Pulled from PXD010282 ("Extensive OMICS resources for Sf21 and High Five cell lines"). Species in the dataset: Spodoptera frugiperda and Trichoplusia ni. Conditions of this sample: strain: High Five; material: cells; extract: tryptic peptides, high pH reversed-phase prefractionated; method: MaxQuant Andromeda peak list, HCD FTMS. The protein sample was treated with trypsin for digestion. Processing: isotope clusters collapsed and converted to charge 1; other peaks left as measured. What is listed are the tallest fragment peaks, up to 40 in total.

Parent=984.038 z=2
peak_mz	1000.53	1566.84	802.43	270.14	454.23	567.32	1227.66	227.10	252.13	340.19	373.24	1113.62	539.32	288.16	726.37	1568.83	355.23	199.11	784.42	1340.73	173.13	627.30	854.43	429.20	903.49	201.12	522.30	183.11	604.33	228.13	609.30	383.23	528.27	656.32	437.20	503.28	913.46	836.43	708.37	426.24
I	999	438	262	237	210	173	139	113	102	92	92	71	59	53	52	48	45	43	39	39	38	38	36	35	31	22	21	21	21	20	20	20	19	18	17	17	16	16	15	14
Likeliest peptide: LSSIPELNIPTPTTEVQK (99%)
Modified residues: none
Formula: C87H147N21O30
Theoretical neutral mass: 1966.0623 Da
Explained intensity: 86%
Cleavages seen: 11 of 17
Taxon: Trichoplusia ni
Measured neutral mass: 1966.061 Da
Order not fixed by the main ion series: L1-S2, P5-E6, P12-T13, E15-K18
Fragment ions: 173.13 is a2, 183.11 is b2-H2O, 199.11 is internal-PT, 201.12 is b2, 227.10 is internal-PE, 228.13 is internal-LN, 270.14 is b3-H2O, 288.16 is b3, 340.19 is internal-IPE, 383.23 is b4-H2O, 426.24 is internal-NIPT, 429.20 is internal-PTTE, 454.23 is internal-PELN, 503.28 is y4, 528.27 is internal-PTTEV, 567.32 is internal-PELNI, 604.33 is y5, 627.30 is internal-PTPTTE, 656.32 is internal-PTTEVQ, 784.42 is y7-H2O, 802.43 is y7, 903.49 is y8, 1000.53 is y9, 1113.62 is y10, 1227.66 is y11, 1340.73 is y12, 1566.84 is y14